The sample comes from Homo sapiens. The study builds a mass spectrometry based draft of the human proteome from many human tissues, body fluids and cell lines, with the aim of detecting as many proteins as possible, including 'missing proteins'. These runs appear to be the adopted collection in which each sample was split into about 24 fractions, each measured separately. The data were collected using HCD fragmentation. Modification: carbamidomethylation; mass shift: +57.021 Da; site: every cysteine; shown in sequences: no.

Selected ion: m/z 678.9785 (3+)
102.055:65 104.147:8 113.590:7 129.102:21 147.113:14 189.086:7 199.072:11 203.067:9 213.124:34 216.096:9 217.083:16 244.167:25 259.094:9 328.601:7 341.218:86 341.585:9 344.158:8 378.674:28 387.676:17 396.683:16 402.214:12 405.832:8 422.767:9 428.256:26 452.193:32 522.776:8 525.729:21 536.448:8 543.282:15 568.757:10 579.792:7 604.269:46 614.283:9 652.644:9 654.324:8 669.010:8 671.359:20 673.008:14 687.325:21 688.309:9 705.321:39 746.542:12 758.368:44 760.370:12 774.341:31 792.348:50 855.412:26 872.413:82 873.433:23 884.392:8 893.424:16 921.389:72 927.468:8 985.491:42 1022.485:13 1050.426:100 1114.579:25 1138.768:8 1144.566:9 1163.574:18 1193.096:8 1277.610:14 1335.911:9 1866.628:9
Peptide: RSASSDTSEELNSQDSPPK (prob. 99%)
Mods: none; Chemical formula: C80H131N25O37; Calculated monoisotopic mass: 2033.9138 Da; Intensity explained: 66%; Protein match: Na(+)/H(+) exchange regulatory cofactor NHE-RF1 (NHERF1, O14745); Taxon: Homo sapiens; Observed mass: 2033.914 Da; Residues the ladder does not order: R1-S4, S5-D6, S13-Q14
Matched peaks:
102.055 E immonium
129.102 y1-H2O
147.113 y1
189.086 internal TS
199.072 internal DT-H2O
203.067 internal SD
217.083 internal DT
244.167 y2
259.094 internal EE
341.218 y3
344.158 b7-H2O(2+)
387.676 b8-H2O(2+)
396.683 b8(2+)
402.214 b4
428.256 y4
452.193 b9-H2O(2+)
525.729 b10(2+)
543.282 y5
604.269 b6
705.321 b7
758.368 y7
774.341 b8-H2O
792.348 b8
872.413 y8
921.389 b9
985.491 y9
1050.426 b10